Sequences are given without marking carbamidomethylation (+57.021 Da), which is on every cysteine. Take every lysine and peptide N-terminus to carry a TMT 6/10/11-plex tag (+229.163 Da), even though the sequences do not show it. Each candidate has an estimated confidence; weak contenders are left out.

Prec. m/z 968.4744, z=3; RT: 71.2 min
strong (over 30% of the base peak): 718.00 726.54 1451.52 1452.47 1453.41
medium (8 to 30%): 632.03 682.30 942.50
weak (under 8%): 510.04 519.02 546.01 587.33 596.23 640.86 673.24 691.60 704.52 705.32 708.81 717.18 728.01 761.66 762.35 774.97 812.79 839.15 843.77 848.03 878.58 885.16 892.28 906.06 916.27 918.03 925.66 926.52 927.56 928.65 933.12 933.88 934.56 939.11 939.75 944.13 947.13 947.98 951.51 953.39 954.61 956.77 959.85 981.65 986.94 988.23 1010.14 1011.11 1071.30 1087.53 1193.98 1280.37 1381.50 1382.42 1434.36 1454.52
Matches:
* MASGQTSSETATAPPWEGGPVLSAADR [strong, 90%]
PTMs: only the fixed ones
Formula: C120[13C]4H196N33[15N]O44S
Calculated monoisotopic mass: 2902.3970 Da
Precursor mass error: +1.5 ppm
Matched intensity: 73%
Protein match: WASH complex subunit 2 (Washc2, Q6PGL7)
Position in protein: 1082-1108
Residues the ladder does not order: M1-S7, S8-A11, P14-E17, G18-V21, L22-R27
Ions assigned:
ion	m/z
y6	632.03
y10	942.50
y14	1451.52
y15²⁺	761.66
b7	892.28
b11	1280.37
b13	1452.47
b12-H2O²⁺	682.30
b13-H2O²⁺	718.00
y14²⁺ or b13²⁺	726.54
b13 isotope	1453.41

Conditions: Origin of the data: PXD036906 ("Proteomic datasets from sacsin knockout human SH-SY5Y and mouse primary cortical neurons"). The specimen is from Mus musculus. Protein cleavage by trypsin. Acquired with CID fragmentation. Fragment tolerance: 0.5 m/z.